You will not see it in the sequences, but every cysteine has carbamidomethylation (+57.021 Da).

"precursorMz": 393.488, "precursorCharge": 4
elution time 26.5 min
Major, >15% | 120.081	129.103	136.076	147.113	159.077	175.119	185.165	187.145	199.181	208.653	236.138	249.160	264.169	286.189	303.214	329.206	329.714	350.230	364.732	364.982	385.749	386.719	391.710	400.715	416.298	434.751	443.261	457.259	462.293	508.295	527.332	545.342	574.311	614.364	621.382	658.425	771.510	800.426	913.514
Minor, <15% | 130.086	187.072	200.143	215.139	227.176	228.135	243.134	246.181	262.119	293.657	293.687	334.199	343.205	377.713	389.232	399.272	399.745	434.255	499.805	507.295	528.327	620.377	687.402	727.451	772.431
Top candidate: KLPFQAVTAQLAGVK 90%
PTMs: none
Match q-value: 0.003
Source protein: Tudor domain-containing protein 7 (Tdrd7, Q8K1H1)
Position in protein: 1002-1016
Organism: Mus musculus
Peak annotations: 129.103 [y(1)-18], 443.261 [b(8)^2], 120.081 [imm(F)], 614.364 [b(5)], 434.751 [b(8)-17^2], 147.113 [y(1)], 334.199 [b(6)-18^2], 434.255 [b(8)-18^2], 389.232 [precursor-17^4], 246.181 [y(2)], 343.205 [b(6)^2], 130.086 [y(1)-17]

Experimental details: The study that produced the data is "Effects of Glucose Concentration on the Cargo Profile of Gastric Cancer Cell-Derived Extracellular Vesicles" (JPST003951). Sample species: Mus musculus. The proteins were cleaved with trypsin. Instrument: Q Exactive.